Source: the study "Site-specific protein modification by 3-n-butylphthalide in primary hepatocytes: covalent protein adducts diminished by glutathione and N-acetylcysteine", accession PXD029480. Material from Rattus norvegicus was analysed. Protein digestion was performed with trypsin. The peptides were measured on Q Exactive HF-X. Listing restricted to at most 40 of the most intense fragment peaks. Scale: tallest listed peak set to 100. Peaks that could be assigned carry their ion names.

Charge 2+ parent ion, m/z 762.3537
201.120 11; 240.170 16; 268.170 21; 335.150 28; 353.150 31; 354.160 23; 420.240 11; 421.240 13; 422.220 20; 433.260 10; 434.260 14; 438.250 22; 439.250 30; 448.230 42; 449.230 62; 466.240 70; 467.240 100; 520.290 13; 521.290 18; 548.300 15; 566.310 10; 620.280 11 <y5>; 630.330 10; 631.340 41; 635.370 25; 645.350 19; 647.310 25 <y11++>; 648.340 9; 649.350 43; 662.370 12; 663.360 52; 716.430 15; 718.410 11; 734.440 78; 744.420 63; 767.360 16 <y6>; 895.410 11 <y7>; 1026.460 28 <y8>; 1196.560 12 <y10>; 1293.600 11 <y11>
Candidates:
1) ETPGIMQFTNEEK (prob. 80%)
2) something unlisted (prob. 20%)